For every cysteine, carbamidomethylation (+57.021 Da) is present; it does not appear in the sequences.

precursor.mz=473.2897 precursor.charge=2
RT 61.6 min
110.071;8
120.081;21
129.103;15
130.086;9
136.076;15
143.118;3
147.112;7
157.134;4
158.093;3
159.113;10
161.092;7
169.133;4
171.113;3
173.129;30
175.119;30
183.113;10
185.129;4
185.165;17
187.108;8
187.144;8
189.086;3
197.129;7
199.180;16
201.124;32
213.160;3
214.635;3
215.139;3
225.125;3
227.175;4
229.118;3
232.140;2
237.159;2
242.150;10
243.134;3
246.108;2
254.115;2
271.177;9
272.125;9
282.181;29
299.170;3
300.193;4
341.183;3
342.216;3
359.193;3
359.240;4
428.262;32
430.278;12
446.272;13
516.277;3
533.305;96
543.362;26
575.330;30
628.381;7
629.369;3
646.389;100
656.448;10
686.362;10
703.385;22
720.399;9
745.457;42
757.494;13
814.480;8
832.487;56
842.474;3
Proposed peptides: {"LSVLSSALR": 0.99}
Elemental formula: C41H76N12O13
Bonds covered: 7 of 8
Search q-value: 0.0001
Protein match: ER membrane protein complex subunit 2 (LOC101267847, A0A3Q7ENJ6)
Residues: 248-256
Taxon: Solanum lycopersicum
Neutral mass: 944.565 Da
Assignments: 157.134: int. AL-28, 158.093: y1-17, 159.113: int. SV-28, 173.129: a2, 175.119: y1, 183.113: b2-18, 185.129: int. AL, 185.165: int. VL-28, 187.108: int. SV, 201.124: b2, 213.160: int. VL, 214.635: y4-18^2, 246.108: int. SSA, 271.177: y2-17, 282.181: b3-18, 300.193: b3, 342.216: y3-17, 359.193: int. LSSA, 359.240: y3, 428.262: y4-18, 446.272: y4, 516.277: y5-17, 533.305: y5, 628.381: y6-18, 646.389: y6, 745.457: y7, 814.480: y8-18, 832.487: y8

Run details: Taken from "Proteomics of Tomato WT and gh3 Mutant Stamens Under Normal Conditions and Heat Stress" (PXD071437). Sample species: Solanum lycopersicum. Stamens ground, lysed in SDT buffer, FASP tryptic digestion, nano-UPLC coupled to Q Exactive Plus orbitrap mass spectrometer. The sample: strain: Micro-Tom; material: stamens from 10 mm floral buds. Peptides were produced with trypsin as the protease.